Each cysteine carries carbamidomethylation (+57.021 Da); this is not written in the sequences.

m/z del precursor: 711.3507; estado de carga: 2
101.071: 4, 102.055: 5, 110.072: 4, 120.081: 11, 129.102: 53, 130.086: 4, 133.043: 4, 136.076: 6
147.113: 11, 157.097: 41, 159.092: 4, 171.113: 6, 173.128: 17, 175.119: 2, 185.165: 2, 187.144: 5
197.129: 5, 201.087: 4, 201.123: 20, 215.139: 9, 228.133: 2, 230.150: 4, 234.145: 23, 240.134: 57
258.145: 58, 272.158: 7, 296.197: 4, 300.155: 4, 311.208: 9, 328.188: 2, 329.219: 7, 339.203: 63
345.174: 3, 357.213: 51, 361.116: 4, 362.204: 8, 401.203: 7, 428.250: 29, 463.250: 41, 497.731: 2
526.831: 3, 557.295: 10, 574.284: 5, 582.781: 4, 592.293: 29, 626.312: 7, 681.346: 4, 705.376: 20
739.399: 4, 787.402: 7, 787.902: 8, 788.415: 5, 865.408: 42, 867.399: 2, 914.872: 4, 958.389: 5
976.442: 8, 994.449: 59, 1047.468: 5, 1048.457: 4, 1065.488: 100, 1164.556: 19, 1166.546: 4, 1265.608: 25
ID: [Carbamyl]-ITVAECIETQSK (confidence 0.99)
Chemical formula: C58H100N16O23S; Calculated monoisotopic mass: 1420.6868 Da; Precursor error: +0.0 ppm; Matched intensity: 88%; Bond coverage: 11 of 11; Protein's organism: Homo sapiens; Observed mass: 1420.687 Da
What each peak is: 147.11 y1 | 234.15 y2 | 362.20 y3 | 463.25 y4 | 592.29 y5 | 705.38 y6 | 865.41 y7 | 994.45 y8 | 497.73 y8++ | 1065.49 y9 | 1164.56 y10 | 582.78 y10++ | 1265.61 y11 | 157.10 b1 | 258.15 b2 | 357.21 b3 | 428.25 b4 | 557.30 b5 | 130.09 y1-NH3 | 345.17 y3-NH3 | 574.28 y5-H2O | 976.44 y8-H2O | 1047.47 y9-H2O | 1048.46 y9-NH3 | 240.13 b2-H2O | 339.20 b3-H2O | 129.10 a1 | 230.15 a2 | 329.22 a3 | 171.11 internal VA | 173.13 internal TV-CO | 201.09 internal AE | 201.12 internal TV | 272.16 internal TVA | 300.16 internal VAE | 361.12 internal AEC | 401.20 internal TVAE | 101.07 imm Q | 102.06 imm E | 133.04 imm C(cam)

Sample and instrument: Sampled organism(s): Homo sapiens. The sample: strain: U2OS; treatment: untreated; time: 0 h; extract: His10-SUMO-2 conjugate purification (denaturing). Digestion: trypsin. Fragmented using HCD.